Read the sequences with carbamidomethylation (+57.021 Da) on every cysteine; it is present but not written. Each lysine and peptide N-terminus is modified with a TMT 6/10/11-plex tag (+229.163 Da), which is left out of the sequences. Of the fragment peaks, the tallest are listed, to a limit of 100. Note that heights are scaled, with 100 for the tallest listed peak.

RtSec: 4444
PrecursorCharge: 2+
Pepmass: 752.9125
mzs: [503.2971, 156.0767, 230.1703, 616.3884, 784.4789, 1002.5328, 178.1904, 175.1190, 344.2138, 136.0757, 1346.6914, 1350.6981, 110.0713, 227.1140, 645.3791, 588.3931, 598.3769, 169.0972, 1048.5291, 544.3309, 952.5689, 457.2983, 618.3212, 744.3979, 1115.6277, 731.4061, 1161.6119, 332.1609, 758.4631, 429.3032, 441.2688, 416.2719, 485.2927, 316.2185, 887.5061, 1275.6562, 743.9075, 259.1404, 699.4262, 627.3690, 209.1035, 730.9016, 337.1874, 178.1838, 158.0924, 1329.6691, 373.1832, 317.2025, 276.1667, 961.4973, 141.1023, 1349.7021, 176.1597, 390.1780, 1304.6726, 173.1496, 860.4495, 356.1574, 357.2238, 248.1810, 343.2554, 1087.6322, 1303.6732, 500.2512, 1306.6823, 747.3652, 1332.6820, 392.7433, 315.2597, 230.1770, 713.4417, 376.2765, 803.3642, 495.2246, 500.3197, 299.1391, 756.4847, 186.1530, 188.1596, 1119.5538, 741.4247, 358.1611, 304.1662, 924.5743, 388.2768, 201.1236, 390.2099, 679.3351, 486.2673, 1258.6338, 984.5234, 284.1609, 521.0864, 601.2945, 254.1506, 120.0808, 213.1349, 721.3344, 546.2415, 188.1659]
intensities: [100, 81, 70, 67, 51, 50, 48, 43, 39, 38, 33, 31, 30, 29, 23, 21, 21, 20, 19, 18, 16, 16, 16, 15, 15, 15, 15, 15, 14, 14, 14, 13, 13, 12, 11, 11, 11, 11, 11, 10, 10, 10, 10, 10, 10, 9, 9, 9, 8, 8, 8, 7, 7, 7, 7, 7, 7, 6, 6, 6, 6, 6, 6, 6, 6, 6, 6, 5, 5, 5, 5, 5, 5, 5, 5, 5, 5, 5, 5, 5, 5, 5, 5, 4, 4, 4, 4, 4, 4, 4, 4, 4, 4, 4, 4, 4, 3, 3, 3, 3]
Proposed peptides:
#1 NLSTLEDLNTR (prob. 99%)
Elemental formula: C60[13C]4H110N17[15N]O23 | Calculated mass: 1503.8096 Da | Error: +0.6 ppm | Source protein: Dystrophin (DMD, P11532) | Position in protein: 3013-3023 | Observed mass: 1503.810 Da | Specificity: one end was not made by the enzyme
Explained peaks: 158.0924: y1-NH3, 175.1190: y1, 230.1703: cleaved tag, 259.1404: y2-NH3, 276.1667: y2, 316.2185: a1, 344.2138: b1, 358.1611: internal-LED, 373.1832: y3-NH3, 390.2099: y3, 429.3032: a2, 457.2983: b2, 486.2673: y4-NH3, 503.2971: y4, 544.3309: b3, 601.2945: y5-NH3, 618.3212: y5, 627.3690: b4-H2O, 645.3791: b4, 743.9075: p-H2O²⁺, 744.3979: p-NH3²⁺, 747.3652: y6, 758.4631: b5, 860.4495: y7, 887.5061: b6, 961.4973: y8, 984.5234: b7-H2O, 1002.5328: b7, 1048.5291: y9, 1115.6277: b8, 1161.6119: y10

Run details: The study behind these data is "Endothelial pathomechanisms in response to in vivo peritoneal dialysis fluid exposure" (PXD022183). Sampled organism(s): Homo sapiens. The study examines how exposure to conventional glucose-based peritoneal dialysis fluid changes the proteome of peritoneal vascular endothelium. Omental arterioles were micro-dissected from biopsies of children on peritoneal dialysis and of age-matched controls with normal renal function, then compared by TMT multiplexed proteomics; a parallel in vitro endothelial cell model tested dialysis fluid with and without alanyl-glutamine. Micro-dissected arteriolar rings lysed in urea/thiourea/CHAPS buffer, FASP tryptic digestion, TMT 10-plex labelling, pooled, high-pH reverse-phase offline fractionation, low-pH nano-LC-MS/MS with data-dependent top-15 HCD on Orbitrap. Digestion was done with trypsin. Fragmentation by HCD; spectra measured on Q Exactive.